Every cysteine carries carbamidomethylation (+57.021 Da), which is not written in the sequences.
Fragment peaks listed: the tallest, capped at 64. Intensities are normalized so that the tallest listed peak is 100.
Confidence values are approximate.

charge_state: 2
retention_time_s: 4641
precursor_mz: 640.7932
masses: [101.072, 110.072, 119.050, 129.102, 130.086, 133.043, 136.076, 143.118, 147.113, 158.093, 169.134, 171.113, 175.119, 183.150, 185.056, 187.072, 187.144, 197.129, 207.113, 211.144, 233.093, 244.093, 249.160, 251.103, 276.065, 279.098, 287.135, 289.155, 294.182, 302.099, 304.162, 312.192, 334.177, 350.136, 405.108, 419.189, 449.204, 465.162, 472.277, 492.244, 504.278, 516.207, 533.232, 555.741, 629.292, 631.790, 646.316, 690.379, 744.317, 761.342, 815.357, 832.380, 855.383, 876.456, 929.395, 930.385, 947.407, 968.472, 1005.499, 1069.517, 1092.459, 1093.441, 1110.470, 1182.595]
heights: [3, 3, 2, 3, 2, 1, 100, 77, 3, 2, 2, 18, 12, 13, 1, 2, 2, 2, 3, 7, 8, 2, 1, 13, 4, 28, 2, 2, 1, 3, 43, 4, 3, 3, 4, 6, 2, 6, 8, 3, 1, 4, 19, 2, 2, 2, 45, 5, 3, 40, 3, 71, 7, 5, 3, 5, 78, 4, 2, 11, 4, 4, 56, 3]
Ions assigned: 175.119 -> y1, 304.162 -> y2, 419.189 -> y3, 533.232 -> y4, 646.316 -> y5, 761.342 -> y6, 832.380 -> y7, 947.407 -> y8, 1110.470 -> y9, 555.741 -> y9++, 171.113 -> b2, 334.177 -> b3, 449.204 -> b4, 158.093 -> y1-NH3, 287.135 -> y2-NH3, 516.207 -> y4-NH3, 629.292 -> y5-NH3, 744.317 -> y6-NH3, 815.357 -> y7-NH3, 929.395 -> y8-H2O, 930.385 -> y8-NH3, 1092.459 -> y9-H2O, 1093.441 -> y9-NH3, 143.118 -> a2, 631.790 -> p-H2O++, 187.072 -> internal DA, 251.103 -> internal YD-CO, 279.098 -> internal YD, 302.099 -> internal DAD, 350.136 -> internal YDA, 465.162 -> internal YDAD, 136.076 -> immonium Y
Best candidate: GIYDADLNDER (0.99)
PTMs: none
Theoretical neutral mass: 1279.5681 Da
Precursor mass error: +3.0 ppm
Share of listed intensity explained: 84%
Bonds covered: 9 of 10
Species: Homo sapiens
Order not shown by the fragments: G1-I2

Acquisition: In terms of species, the sample is from Homo sapiens. The sample: material: stimulated saliva; extract: LysC and trypsin digest; method: nano-LC C18 reversed phase, Q Exactive HF, top12 DDA HCD. MS/MS fragmentation: HCD.